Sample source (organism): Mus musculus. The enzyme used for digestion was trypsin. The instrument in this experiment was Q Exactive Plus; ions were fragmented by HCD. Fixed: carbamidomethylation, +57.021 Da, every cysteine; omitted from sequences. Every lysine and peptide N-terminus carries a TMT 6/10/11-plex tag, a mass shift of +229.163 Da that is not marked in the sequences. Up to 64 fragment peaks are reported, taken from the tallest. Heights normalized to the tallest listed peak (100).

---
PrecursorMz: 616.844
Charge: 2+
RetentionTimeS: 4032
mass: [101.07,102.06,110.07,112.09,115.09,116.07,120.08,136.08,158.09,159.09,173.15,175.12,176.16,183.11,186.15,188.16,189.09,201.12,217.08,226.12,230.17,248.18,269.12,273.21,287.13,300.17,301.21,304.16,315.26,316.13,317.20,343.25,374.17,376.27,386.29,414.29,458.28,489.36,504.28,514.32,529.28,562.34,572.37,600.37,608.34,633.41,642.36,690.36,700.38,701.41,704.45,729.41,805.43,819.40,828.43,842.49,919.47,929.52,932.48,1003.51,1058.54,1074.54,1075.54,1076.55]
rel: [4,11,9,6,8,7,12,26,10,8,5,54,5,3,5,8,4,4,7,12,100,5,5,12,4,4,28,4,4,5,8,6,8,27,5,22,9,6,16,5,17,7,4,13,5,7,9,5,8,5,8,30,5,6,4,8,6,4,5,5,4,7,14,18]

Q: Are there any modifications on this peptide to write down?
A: No modification to report.

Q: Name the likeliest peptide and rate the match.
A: ALWELSER (confidence 99%)

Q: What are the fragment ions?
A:
mz,ion
102.06,immonium E
112.09,immonium R-17
158.09,y_1-17
159.09,immonium W
175.12,y_1
230.17,cleaved tag
273.21,a_1
287.13,y_2-17
301.21,b_1
304.16,y_2
374.17,y_3-17
386.29,a_2
414.29,b_2
504.28,y_4
572.37,a_3
600.37,b_3
608.34,precursor-17^2+
701.41,a_4
729.41,b_4
819.40,y_6
842.49,b_5
929.52,b_6
932.48,y_7